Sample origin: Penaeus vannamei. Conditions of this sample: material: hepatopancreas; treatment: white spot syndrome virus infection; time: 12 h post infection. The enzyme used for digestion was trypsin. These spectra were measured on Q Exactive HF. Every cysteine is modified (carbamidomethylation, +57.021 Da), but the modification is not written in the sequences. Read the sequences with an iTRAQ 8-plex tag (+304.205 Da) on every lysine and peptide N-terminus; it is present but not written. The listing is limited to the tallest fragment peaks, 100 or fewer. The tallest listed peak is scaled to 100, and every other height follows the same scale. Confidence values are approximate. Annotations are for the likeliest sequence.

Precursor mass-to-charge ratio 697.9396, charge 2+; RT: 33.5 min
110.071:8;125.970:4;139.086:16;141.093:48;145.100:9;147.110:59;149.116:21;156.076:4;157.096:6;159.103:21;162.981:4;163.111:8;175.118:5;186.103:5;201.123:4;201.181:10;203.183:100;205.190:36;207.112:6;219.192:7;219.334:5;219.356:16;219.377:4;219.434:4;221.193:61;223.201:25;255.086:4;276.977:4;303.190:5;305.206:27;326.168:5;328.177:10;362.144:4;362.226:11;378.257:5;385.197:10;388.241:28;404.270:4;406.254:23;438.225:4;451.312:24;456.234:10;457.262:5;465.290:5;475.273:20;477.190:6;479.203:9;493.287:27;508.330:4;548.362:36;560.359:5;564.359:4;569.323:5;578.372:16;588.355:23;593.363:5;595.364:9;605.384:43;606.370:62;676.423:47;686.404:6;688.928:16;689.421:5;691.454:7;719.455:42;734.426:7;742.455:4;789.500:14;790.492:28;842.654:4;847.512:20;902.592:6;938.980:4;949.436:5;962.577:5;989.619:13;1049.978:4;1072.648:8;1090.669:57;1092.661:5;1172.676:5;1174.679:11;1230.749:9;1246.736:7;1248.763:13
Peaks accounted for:
* 451.312 = y(1) +K
* 548.362 = y(2) +P
* 605.384 = y(3) +G
* 676.423 = y(4) +A
* 789.500 = y(5) +I
* 902.592 = y(6) +L
* 989.619 = y(7) +S
* 406.254 = b(1) +T
* 493.287 = b(2) +S
* 606.370 = b(3) +L
* 719.455 = b(4) +I
* 790.492 = b(5) +A
* 847.512 = b(6) +G
* 475.273 = b(2)-H2O
* 588.355 = b(3)-H2O
* 378.257 = a(1)
* 465.290 = a(2)
* 578.372 = a(3)
* 691.454 = a(4)
* 688.928 = precursor-H2O++
* 689.421 = precursor-NH3++
Assignment: TSLIAGPK, 75%; alternatively TSLLAGPK, 25%
These differ only by I and L, which have the same mass.